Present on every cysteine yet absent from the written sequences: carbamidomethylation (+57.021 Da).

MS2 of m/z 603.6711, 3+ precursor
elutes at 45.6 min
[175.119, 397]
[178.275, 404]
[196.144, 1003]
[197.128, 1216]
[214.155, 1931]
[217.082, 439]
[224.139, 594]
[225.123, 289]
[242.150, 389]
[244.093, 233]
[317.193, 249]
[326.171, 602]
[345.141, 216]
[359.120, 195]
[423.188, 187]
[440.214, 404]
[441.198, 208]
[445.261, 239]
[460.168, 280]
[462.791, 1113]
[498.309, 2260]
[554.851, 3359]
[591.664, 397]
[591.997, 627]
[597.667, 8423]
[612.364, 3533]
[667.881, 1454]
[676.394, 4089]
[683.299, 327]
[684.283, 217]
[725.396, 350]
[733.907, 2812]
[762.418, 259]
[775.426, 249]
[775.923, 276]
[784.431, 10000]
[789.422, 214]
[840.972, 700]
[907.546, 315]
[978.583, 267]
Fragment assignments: 175.119: y1, 214.155: a2, 217.082: internal TD, 224.139: b2-H2O, 225.123: b2-NH3, 242.150: b2, 244.093: internal DQ, 317.193: y3, 326.171: b3-NH3, 345.141: internal TDQ, 359.120: internal DQD, 440.214: b4-H2O, 441.198: b4-NH3, 460.168: internal TDQD, 462.791: y8 2+, 498.309: y9 2+, 554.851: y10 2+, 597.667: p-H2O 3+, 612.364: y11 2+, 667.881: y12-NH3 2+, 676.394: y12 2+, 683.299: b6-H2O, 684.283: b6-NH3, 725.396: y13-NH3 2+, 733.907: y13 2+, 775.426: y14-H2O 2+, 775.923: y14-NH3 2+, 784.431: y14 2+, 840.972: y15 2+, 907.546: y8-NH3, 978.583: y9-NH3
Candidates:
1. QITDQDLAKIRE[Dehydrated]VAAR, medium
Neutral mass: 1807.991 Da

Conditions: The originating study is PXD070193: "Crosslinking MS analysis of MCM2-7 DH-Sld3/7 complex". Source species: Saccharomyces cerevisiae. The sample: run type: fraction series; material: purified MCM2-7 double hexamer-Sld3/Sld7 protein complex; treatment: BS3 crosslinking; dose: 5 mM BS3; extract: tryptic peptides, size exclusion enriched crosslinked peptides; fraction: SEC fraction 9. Protease: trypsin. Spectra were acquired on Orbitrap Fusion Lumos.